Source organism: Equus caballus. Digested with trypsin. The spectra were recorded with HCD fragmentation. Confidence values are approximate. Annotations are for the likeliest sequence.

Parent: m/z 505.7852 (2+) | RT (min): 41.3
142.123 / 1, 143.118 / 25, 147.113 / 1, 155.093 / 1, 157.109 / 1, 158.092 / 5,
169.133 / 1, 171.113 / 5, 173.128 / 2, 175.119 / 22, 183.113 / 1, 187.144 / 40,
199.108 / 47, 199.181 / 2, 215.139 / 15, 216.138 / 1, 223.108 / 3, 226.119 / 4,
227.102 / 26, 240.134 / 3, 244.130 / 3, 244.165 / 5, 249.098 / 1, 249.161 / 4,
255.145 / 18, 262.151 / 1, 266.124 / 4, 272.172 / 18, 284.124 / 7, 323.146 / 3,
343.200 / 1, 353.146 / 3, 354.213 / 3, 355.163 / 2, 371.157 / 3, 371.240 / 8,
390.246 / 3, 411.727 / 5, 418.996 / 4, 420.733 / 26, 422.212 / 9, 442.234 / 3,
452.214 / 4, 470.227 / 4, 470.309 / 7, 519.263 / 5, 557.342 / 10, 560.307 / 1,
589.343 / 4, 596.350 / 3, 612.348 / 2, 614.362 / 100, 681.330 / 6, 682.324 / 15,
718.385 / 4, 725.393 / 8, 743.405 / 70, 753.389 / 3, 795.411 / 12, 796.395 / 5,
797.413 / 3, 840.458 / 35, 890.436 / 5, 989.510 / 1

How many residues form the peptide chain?
Residues: 10.

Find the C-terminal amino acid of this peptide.
Arginine, R.

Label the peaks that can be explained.
143.118: a2, 157.109: y1-H2O, 158.092: y1-NH3, 171.113: b2, 175.119: y1, 199.108: internal PE-CO, 226.119: internal GSV-H2O, 227.102: internal PE, 244.130: internal GSV, 255.145: y2-NH3, 272.172: y2, 284.124: internal PEG, 343.200: internal GSVV, 354.213: y3-NH3, 371.157: internal PEGS, 371.240: y3, 411.727: y8-H2O^2, 420.733: y8^2, 470.227: internal PEGSV, 470.309: y4, 557.342: y5, 596.350: y6-H2O, 614.362: y6, 725.393: y7-H2O, 743.405: y7, 840.458: y8

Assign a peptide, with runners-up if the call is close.
1. AVPEGSVVPR [confident]